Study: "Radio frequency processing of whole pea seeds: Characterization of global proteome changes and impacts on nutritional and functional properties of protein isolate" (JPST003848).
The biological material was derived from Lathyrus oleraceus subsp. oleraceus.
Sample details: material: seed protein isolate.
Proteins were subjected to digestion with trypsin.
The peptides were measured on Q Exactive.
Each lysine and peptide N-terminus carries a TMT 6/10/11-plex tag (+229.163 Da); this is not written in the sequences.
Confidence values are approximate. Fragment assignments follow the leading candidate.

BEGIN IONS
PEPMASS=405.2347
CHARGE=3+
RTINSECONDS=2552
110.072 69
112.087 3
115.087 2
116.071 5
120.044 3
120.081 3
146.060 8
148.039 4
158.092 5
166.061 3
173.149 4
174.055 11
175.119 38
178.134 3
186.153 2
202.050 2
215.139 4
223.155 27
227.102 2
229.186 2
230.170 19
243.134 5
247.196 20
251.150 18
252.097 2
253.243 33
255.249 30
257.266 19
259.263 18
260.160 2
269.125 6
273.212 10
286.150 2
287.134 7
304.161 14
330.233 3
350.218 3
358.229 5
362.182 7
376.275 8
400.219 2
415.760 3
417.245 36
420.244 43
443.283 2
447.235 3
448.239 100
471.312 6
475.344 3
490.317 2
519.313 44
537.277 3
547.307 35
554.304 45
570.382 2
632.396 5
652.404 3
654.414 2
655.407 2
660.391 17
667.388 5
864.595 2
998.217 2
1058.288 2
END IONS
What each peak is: 110.07 immonium H | 112.09 immonium R-17 | 158.09 y1-17 | 175.12 y1 | 215.14 internal IE-28 | 223.16 internal IH-28 | 230.17 tag ion | 243.13 internal IE | 251.15 internal IH | 286.15 y2-18 | 287.13 y2-17 | 304.16 y2 | 350.22 internal VIH | 400.22 y3-17 | 417.25 y3 | 420.24 a1 | 448.24 b1 | 519.31 a2 | 537.28 y4-17 | 547.31 b2 | 554.30 y4 | 632.40 a3 | 660.39 b3 | 667.39 y5
Peptide: W(+31.99)VIHIER
Confidence: very likely
Precursor error: +0.4 ppm
Intensity explained: 69%
Measured neutral mass: 1212.682 Da